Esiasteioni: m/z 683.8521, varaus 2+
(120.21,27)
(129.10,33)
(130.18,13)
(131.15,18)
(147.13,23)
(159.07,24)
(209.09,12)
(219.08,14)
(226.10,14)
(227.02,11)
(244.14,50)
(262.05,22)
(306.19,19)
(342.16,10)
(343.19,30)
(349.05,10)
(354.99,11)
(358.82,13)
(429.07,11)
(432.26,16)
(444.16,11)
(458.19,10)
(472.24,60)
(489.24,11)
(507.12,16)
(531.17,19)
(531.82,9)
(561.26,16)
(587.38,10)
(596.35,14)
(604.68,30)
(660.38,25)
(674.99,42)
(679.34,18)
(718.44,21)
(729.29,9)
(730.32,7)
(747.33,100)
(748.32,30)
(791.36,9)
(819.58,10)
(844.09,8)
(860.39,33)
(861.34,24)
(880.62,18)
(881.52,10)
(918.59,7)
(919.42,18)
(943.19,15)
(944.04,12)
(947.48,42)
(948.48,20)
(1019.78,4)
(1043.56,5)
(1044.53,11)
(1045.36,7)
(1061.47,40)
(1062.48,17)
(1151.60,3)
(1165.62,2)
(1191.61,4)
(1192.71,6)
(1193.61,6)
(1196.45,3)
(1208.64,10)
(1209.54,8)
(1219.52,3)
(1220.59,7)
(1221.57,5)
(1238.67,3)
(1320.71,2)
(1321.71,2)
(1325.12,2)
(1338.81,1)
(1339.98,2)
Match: SAFNSISVEREK (prob. 99%)
Calculated monoisotopic mass: 1365.6888 Da
Cleavages seen: 9 of 11
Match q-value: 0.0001
Fragment assignments: imm(F) (120.21); y1-18 (129.10); a2 (131.15); y1 (147.13); b2 (159.07); b3 (306.19); y3 (432.26); b5-18 (489.24); b5 (507.12); y9^2+ (531.17); y4 (561.26); y10^2+ (604.68); y5 (660.38); precursor-18^2+ (674.99); a7 (679.34); y6 (747.33); y6 M+1 (748.32); y7 (860.39); y7 M+1 (861.34); b9-17 (918.59); y8 (947.48); y8 M+1 (948.48); y9-18 (1043.56); y9-17 (1044.53); y9-17 M+1 (1045.36); y9 (1061.47); y9 M+1 (1062.48); y10-17 (1191.61); a11 (1192.71); y10 (1208.64); y10 M+1 (1209.54); b11 (1220.59); b11 M+1 (1221.57)

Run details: Organism(s): Mus musculus. The proteins were cleaved with trypsin. Mass spectrometer: Orbitrap Fusion. Fragmentation method: HCD. Fragment m/z values are accurate only to about 0.5.